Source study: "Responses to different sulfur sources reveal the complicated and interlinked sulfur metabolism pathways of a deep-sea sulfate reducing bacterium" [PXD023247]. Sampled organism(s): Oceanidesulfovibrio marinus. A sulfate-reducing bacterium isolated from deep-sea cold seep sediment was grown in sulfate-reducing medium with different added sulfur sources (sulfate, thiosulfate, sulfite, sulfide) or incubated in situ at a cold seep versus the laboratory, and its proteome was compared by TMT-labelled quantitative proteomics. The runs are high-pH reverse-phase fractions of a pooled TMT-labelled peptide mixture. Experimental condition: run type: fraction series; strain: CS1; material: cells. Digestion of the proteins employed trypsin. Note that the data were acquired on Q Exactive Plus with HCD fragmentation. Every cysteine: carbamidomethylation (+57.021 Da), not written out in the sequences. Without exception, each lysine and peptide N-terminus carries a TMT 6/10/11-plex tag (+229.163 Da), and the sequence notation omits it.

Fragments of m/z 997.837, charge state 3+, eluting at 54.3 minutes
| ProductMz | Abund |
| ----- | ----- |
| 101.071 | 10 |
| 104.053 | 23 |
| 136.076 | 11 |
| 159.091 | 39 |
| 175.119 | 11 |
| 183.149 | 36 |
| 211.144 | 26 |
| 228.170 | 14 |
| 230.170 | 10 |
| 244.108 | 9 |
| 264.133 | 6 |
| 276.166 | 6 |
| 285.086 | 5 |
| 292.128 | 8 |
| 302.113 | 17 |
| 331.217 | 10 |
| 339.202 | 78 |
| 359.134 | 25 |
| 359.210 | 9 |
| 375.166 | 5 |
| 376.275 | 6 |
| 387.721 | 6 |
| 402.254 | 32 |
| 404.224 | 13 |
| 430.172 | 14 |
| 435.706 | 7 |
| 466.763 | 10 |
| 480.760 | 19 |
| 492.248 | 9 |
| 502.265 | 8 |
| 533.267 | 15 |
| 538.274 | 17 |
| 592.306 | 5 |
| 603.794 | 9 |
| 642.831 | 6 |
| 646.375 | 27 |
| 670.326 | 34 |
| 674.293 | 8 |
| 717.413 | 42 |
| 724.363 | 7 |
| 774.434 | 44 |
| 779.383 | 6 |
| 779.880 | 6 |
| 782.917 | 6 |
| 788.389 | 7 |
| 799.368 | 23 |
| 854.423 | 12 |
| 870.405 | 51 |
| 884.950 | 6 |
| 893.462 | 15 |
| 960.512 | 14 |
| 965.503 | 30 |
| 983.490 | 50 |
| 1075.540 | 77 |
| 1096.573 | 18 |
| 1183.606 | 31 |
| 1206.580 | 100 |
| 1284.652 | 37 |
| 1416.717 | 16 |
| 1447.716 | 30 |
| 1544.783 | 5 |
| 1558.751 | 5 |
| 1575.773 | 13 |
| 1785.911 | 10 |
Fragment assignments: 101.071 -> imm Q; 104.053 -> imm M; 136.076 -> imm Y; 159.091 -> imm W; 175.119 -> y1; 183.149 -> internal-PI-28; 211.144 -> internal-PI; 230.170 -> cleaved tag; 244.108 -> internal-GW; 264.133 -> internal-QY-28; 276.166 -> y2; 292.128 -> internal-QY; 302.113 -> internal-WD; 331.217 -> b1; 339.202 -> internal-PIQ; 359.134 -> internal-GWD; 402.254 -> b2; 404.224 -> y3; 430.172 -> internal-AGWD; 435.706 -> y7^2+; 492.248 -> y8^2+; 502.265 -> internal-PIQY; 533.267 -> y4; 592.306 -> y10^2+; 642.831 -> y11^2+; 646.375 -> b4; 670.326 -> y5; 674.293 -> internal-PFAGWD; 717.413 -> b5; 724.363 -> y12^2+; 774.434 -> b6; 779.383 -> y13-18^2+; 779.880 -> y13-17^2+; 788.389 -> y13^2+; 799.368 -> y6; 870.405 -> y7; 884.950 -> y15-17^2+; 893.462 -> y15^2+; 960.512 -> b7; 983.490 -> y8; 1075.540 -> b8; 1096.573 -> y9; 1183.606 -> y10; 1206.580 -> b9; 1284.652 -> y11; 1416.717 -> b11; 1447.716 -> y12; 1544.783 -> b12; 1558.751 -> y13-17; 1575.773 -> y13; 1785.911 -> y15
Candidates, best first:
  TAPFAGWDMPIQYTSIIAEHEQTR (99%)
Molecular formula: C132[13C]4H204N33[15N]O40S; Bonds covered: 21 of 23; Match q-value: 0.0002; Source protein: aminomethyltransferase (gcvT, A0A6P1ZJM9); Protein positions: 20-43; Taxon: Oceanidesulfovibrio marinus; Observed mass: 2990.489 Da; Order not shown by the fragments: P3-F4, P10-I11